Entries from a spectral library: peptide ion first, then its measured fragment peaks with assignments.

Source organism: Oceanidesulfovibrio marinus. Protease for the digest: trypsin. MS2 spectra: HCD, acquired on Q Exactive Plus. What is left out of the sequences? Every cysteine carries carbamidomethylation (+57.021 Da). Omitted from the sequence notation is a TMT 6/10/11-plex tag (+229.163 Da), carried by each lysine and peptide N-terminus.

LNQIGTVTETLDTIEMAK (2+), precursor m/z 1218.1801
(135.349,275);(135.356,153);(135.405,338);(135.411,194);(135.460,199);(135.467,112);(173.150,53);(176.159,64);
(230.170,817) (intact tag);(243.108,50) (NQ internal);(304.533,77);(304.556,59);(304.658,99);(304.681,71);(304.784,62);(315.258,172) (a_1);
(343.253,468) (b_1);(376.275,855) (y_1);(447.312,547) (y_2);(457.296,338) (b_2);(557.360,161) (a_3);(578.353,594) (y_3);(585.355,907) (b_3);(670.445,223) (a_4);
(691.397,61);(698.439,965) (b_4);(707.395,469) (y_4);(755.461,277) (b_5);(808.441,48);(820.481,130) (y_5);(828.515,56) (a_6);(856.508,344) (b_6);
(921.527,698) (y_6);(927.579,64) (a_7);(937.566,115) (b_7-H2O);(955.577,461) (b_7);(1036.553,223) (y_7);(1056.625,171) (b_8);(1139.615,46);(1149.639,110) (y_8);
(1185.668,213) (b_9);(1195.658,47);(1196.164,212);(1200.666,48);(1209.172,518) (precursor-H2O^2);(1209.669,999) (precursor-NH3^2);(1250.685,228) (y_9);(1286.714,96) (b_10);
(1379.730,113) (y_10);(1399.798,91) (b_11);(1480.774,441) (y_11);(1514.825,311) (b_12);(1579.841,127) (y_12);(1615.881,53) (b_13);(1680.893,76) (y_13);(1728.959,79) (b_14);
(1737.913,425) (y_14);(1850.998,116) (y_15);(1858.008,106) (b_15);(1989.034,52) (b_16);(2060.081,81) (b_17);(2093.104,69) (y_17);(2277.206,72);(2278.221,161)
Certainty: 99%

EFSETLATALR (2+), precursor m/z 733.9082
(110.072,104);(120.081,286) (immonium F);(133.043,88);(136.076,280);(141.102,118);(158.093,119) (y_1-NH3);(169.097,166);(169.134,89);
(175.119,999) (y_1);(176.160,82);(183.471,63);(230.170,854) (intact tag);(248.181,173);(268.166,62);(271.177,198) (y_2-NH3);(288.117,87);
(288.203,63) (y_2);(331.218,138) (a_1);(359.213,335) (b_1);(365.238,122);(376.276,417);(393.233,147);(447.314,109);(458.309,562);
(459.743,92);(473.329,158);(506.282,88) (b_2);(506.321,67);(530.350,120);(545.785,118);(571.293,76);(620.291,65);
(631.324,64);(633.374,66);(641.382,63);(646.349,258);(701.900,71);(705.380,67);(706.357,70);(711.895,195);
(715.424,66);(722.355,107) (b_4);(724.903,171) (precursor-H2O^2);(745.370,123);(745.459,96) (y_7);(784.976,144);(823.404,119) (b_5);(847.427,63);
(870.930,237);(899.442,93);(903.467,79);(907.473,142);(936.488,108) (b_6);(961.529,103) (y_9);(1007.531,102) (b_7);(1020.526,66);
(1021.020,182);(1098.556,68);(1108.597,241) (y_10);(1199.604,107);(1237.643,77);(1308.680,162);(1309.682,287);(1312.691,143)
Certainty: 99%